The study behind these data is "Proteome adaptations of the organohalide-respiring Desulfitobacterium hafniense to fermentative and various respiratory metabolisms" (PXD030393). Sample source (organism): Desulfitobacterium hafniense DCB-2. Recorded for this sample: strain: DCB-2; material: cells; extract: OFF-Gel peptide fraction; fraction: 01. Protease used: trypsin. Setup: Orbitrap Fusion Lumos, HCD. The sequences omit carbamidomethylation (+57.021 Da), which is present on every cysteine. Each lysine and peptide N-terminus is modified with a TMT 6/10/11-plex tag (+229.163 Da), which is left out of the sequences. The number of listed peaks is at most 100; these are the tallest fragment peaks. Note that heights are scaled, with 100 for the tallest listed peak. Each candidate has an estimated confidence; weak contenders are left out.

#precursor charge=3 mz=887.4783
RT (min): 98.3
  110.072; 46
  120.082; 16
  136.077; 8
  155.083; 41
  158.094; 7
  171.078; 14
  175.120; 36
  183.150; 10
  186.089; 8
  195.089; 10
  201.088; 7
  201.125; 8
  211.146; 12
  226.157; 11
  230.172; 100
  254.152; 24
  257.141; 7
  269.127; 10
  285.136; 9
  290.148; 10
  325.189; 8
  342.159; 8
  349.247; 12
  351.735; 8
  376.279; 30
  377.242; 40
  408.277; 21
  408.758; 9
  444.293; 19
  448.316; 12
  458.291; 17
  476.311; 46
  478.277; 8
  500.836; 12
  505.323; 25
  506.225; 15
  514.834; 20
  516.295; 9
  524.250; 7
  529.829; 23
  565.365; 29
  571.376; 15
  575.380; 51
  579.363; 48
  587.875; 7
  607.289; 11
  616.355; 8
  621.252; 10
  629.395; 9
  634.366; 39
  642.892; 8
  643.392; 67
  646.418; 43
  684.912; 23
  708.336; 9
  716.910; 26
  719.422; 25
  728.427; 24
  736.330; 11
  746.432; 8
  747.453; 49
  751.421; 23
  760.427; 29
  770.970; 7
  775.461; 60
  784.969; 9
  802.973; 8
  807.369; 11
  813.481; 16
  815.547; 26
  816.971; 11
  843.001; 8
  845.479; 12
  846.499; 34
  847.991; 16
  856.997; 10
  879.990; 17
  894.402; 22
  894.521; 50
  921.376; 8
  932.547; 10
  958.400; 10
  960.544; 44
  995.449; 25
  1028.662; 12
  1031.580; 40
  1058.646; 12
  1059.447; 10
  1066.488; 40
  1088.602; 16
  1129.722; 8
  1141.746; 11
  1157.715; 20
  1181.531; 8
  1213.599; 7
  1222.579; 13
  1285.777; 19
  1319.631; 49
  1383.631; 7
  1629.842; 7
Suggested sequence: FVVAQ[Deamidated]ANAPLTDDGHFIEEK - near certain
Calculated monoisotopic mass: 2659.3899 Da; Precursor mass error: +8.7 ppm; Matched intensity: 40%; Backbone bonds with an ion: 15 of 19; Protein: DNA-directed RNA polymerase subunit beta (rpoB, B8G1V8); Measured neutral mass: 2659.413 Da; Stretches of unproven order: P9-D13
Peak labels: 110.072 -> immonium H, 120.082 -> immonium F, 230.172 -> intact tag, 342.159 -> internal GHF, 349.247 -> a1, 376.279 -> y1, 377.242 -> b1, 448.316 -> a2, 476.311 -> b2, 505.323 -> y2, 516.295 -> y6 2+, 575.380 -> b3, 616.355 -> y3-H2O, 634.366 -> y3, 646.418 -> b4, 747.453 -> y4, 775.461 -> b5, 846.499 -> b6, 894.521 -> y5, 932.547 -> a7, 960.544 -> b7, 1031.580 -> b8, 1088.602 -> y7, 1629.842 -> b14